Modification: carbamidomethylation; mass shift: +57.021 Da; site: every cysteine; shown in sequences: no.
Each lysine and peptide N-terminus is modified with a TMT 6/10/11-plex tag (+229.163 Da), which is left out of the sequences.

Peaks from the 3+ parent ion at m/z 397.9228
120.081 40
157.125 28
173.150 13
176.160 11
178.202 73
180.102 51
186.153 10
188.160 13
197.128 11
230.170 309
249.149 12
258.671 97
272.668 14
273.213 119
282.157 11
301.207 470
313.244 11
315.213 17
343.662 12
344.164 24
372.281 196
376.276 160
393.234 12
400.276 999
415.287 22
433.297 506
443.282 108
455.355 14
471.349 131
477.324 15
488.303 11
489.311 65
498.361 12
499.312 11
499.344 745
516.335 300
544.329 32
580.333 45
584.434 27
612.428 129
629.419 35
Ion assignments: y1 = 376.28 | y2 = 433.30 | y3 = 580.33 | b1 = 301.21 | b2 = 400.28 | b3 = 499.34 | b4 = 612.43 | y2-H2O = 415.29 | y3-CH4SO = 516.34 | y3-NH3^2 = 282.16 | y4-CH4SO = 629.42 | a1 = 273.21 | a2 = 372.28 | a3 = 471.35 | a4 = 584.43 | cleaved tag = 230.17
Putative IDs:
1) AVVLM(+15.99)GK: 99%
Mods: oxidation on M5
Precursor mass error: +0.3 ppm
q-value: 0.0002
Protein match: Large ribosomal subunit protein uL10 (Rplp0, P14869)
Protein positions: 51-57
Taxon: Mus musculus
Measured neutral mass: 1190.747 Da

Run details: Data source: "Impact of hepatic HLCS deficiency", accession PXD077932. The sample was obtained from Mus musculus. The sample: run type: fraction series; material: liver; genotype: Hlcs floxed; time: 24 h fasted; tmt mix: eGFP-injected control and iCre-injected Hlcs liver knockout; fraction: 11. The protease here was trypsin. Fragment spectra were generated by HCD and measured on Orbitrap Fusion Lumos.